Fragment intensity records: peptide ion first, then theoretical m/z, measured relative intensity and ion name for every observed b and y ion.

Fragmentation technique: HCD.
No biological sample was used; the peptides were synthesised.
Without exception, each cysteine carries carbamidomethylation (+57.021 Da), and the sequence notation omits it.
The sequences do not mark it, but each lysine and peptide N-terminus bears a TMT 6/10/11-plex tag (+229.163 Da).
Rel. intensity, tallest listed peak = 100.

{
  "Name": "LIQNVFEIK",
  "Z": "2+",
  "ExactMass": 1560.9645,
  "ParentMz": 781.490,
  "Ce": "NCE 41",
  "peak_list": {"343.254": [100, "b1"], "376.276": [52, "y1"], "456.338": [48, "b2"], "489.360": [36, "y2"], "584.397": [37, "b3"], "618.402": [20, "y3"], "698.440": [51, "b4"], "765.471": [31, "y4"], "797.508": [26, "b5"], "864.539": [9, "y5"], "944.577": [17, "b6"], "978.582": [11, "y6"], "1073.619": [21, "b7"], "1106.641": [8, "y7"], "1186.703": [5, "b8"], "1219.725": [6, "y8"]}
}

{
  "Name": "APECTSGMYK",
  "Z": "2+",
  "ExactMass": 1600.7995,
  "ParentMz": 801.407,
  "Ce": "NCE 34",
  "peak_list": {"301.207": [100, "b1"], "376.276": [28, "y1"], "398.260": [2, "b2"], "527.303": [14, "b3"], "539.339": [23, "y2"], "651.307": [26, "y9++"], "670.380": [6, "y3"], "687.333": [6, "b4"], "727.401": [19, "y4"], "788.381": [5, "b5"], "814.433": [19, "y5"], "875.413": [4, "b6"], "915.481": [12, "y6"], "932.435": [5, "b7"], "1063.475": [8, "b8"], "1075.511": [13, "y7"], "1204.554": [5, "y8"], "1226.538": [6, "b9"], "1301.607": [73, "y9"]}
}

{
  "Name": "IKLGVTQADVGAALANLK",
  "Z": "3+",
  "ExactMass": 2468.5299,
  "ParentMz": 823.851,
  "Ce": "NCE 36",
  "peak_list": {"343.254": [4, "b1"], "350.760": [3, "b2++"], "376.276": [21, "y1"], "407.302": [3, "b3++"], "435.812": [6, "b4++"], "485.347": [9, "b5++"], "489.360": [12, "y2"], "535.871": [10, "b6++"], "599.900": [22, "b7++"], "603.403": [23, "y3"], "635.418": [15, "b8++"], "674.440": [34, "y4"], "692.932": [100, "b9++"], "700.512": [3, "b2"], "742.466": [23, "b10++"], "770.977": [39, "b11++"], "787.524": [21, "y5"], "806.495": [31, "b12++"], "813.596": [3, "b3"], "842.014": [23, "b13++"], "858.561": [17, "y6"], "870.618": [3, "b4"], "898.556": [5, "b14++"], "929.598": [7, "y7"], "934.074": [2, "b15++"], "969.686": [5, "b5"], "986.620": [24, "y8"], "991.096": [1, "b16++"], "1064.149": [1, "y17++"], "1070.734": [3, "b6"], "1085.688": [7, "y9"], "1198.792": [3, "b7"], "1200.715": [5, "y10"], "1269.829": [2, "b8"], "1271.752": [4, "y11"], "1384.856": [7, "b9"], "1483.925": [2, "b10"], "1500.858": [1, "y13"], "1540.946": [1, "b11"], "1611.983": [1, "b12"]}
}

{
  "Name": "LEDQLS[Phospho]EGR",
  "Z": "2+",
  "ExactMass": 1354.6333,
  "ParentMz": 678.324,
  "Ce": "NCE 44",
  "peak_list": {"175.119": [42, "y1"], "232.140": [74, "y2"], "343.254": [33, "b1"], "361.183": [8, "y3"], "472.297": [27, "b2"], "587.324": [100, "b3"], "715.382": [25, "b4"], "828.466": [4, "b5"]}
}

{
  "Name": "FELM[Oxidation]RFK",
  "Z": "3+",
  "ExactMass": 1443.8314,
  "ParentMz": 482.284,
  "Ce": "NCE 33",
  "peak_list": {"262.176": [12, "y2++"], "340.226": [25, "y3++"], "376.276": [92, "y1"], "377.239": [15, "b1"], "461.755": [24, "b5++"], "470.286": [42, "y5++"], "506.281": [100, "b2"], "523.344": [84, "y2"], "534.807": [5, "y6++"], "535.289": [5, "b6++"], "619.365": [48, "b3"], "766.401": [3, "b4"], "1068.607": [3, "y6"]}
}

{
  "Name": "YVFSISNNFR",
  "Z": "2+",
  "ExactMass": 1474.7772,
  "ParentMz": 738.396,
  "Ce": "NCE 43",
  "peak_list": {"175.119": [59, "y1"], "322.187": [18, "y2"], "393.234": [100, "b1"], "419.214": [20, "y7++"], "436.230": [10, "y3"], "492.302": [61, "b2"], "550.273": [8, "y4"], "637.305": [12, "y5"], "639.370": [41, "b3"], "726.402": [63, "b4"], "750.389": [7, "y6"], "837.421": [15, "y7"], "839.486": [11, "b5"], "926.518": [9, "b6"], "984.490": [23, "y8"], "1040.561": [4, "b7"], "1083.558": [18, "y9"]}
}

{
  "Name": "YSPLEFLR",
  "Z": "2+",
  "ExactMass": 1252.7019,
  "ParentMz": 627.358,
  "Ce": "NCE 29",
  "peak_list": {"175.119": [66, "y1"], "288.203": [4, "y2"], "393.234": [34, "b1"], "435.271": [53, "y3"], "480.266": [28, "b2"], "564.314": [2, "y4"], "690.402": [17, "b4"], "774.451": [27, "y6"], "819.445": [100, "b5"], "861.483": [42, "y7"], "966.513": [52, "b6"], "1079.597": [42, "b7"]}
}

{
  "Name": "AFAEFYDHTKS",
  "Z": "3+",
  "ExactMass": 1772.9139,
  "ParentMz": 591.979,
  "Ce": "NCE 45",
  "peak_list": {"301.207": [56, "b1"], "351.211": [6, "y4++"], "408.724": [1, "y5++"], "448.276": [60, "b2"], "463.308": [47, "y2"], "519.313": [66, "b3"], "564.355": [49, "y3"], "605.790": [1, "b8++"], "648.355": [100, "b4"], "701.414": [11, "y4"], "795.424": [21, "b5"], "816.441": [5, "y5"], "958.487": [3, "b6"], "979.505": [1, "y6"], "1073.514": [12, "b7"]}
}

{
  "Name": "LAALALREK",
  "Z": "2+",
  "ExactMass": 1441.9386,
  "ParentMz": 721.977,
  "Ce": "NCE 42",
  "peak_list": {"343.254": [100, "b1"], "376.276": [66, "y1"], "414.291": [92, "b2"], "423.274": [3, "y5++"], "469.821": [12, "b7++"], "479.816": [2, "y6++"], "485.328": [91, "b3"], "505.318": [33, "y2"], "515.335": [15, "y7++"], "534.342": [4, "b8++"], "550.853": [8, "y8++"], "598.413": [59, "b4"], "661.419": [10, "y3"], "669.450": [65, "b5"], "774.503": [10, "y4"], "782.534": [25, "b6"], "845.541": [13, "y5"], "938.635": [7, "b7"], "958.625": [13, "y6"], "1029.662": [26, "y7"], "1067.677": [7, "b8"], "1100.699": [52, "y8"]}
}

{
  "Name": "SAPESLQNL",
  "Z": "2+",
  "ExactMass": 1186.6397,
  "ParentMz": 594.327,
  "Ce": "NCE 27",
  "peak_list": {"132.102": [10, "y1"], "246.145": [61, "y2"], "374.203": [16, "y3"], "388.239": [26, "b2"], "574.320": [2, "y5"], "614.335": [48, "b4"], "701.367": [100, "b5"], "800.415": [3, "y7"], "814.451": [98, "b6"], "942.509": [81, "b7"], "1056.552": [3, "b8"]}
}

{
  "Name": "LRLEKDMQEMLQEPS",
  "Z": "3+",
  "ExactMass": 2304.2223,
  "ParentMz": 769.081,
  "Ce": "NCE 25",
  "peak_list": {"106.050": [5, "y1"], "203.103": [98, "y2"], "332.145": [7, "y3"], "607.387": [31, "b6++"], "736.937": [5, "b8++"], "801.458": [10, "b9++"], "866.978": [12, "b10++"], "923.520": [19, "b11++"], "987.549": [38, "b12++"], "1052.071": [100, "b13++"]}
}

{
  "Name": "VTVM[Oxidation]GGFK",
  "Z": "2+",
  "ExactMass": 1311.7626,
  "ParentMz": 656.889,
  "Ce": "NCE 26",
  "peak_list": {"329.239": [100, "b1"], "376.276": [17, "y1"], "430.286": [33, "b2"], "529.355": [50, "b3"], "637.387": [50, "y4"], "676.390": [17, "b4"], "784.422": [33, "y5"], "883.491": [17, "y6"], "984.539": [67, "y7"]}
}

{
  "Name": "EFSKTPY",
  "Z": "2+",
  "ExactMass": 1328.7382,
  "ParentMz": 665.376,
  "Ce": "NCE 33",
  "peak_list": {"279.134": [21, "y2"], "359.213": [35, "b1"], "380.182": [3, "y3"], "475.789": [27, "b4++"], "506.281": [12, "b2"], "526.313": [100, "b5++"], "574.839": [5, "b6++"], "593.313": [6, "b3"], "737.440": [6, "y4"], "824.472": [13, "y5"], "971.540": [17, "y6"], "1051.619": [6, "b5"]}
}

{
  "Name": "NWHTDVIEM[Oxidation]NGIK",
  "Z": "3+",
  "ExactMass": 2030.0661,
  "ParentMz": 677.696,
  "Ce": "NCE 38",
  "peak_list": {"334.179": [11, "b3++"], "344.213": [8, "b1"], "376.276": [36, "y1"], "384.703": [10, "b4++"], "442.217": [100, "b5++"], "468.755": [8, "y6++"], "489.360": [9, "y2"], "491.751": [26, "b6++"], "525.297": [3, "y7++"], "530.292": [8, "b2"], "546.381": [17, "y3"], "548.293": [4, "b7++"], "612.814": [4, "b8++"], "660.424": [13, "y4"], "667.351": [8, "b3"], "768.399": [2, "b4"], "807.460": [2, "y5"], "883.426": [16, "b5"], "936.502": [2, "y6"], "982.494": [5, "b6"], "1095.578": [2, "b7"]}
}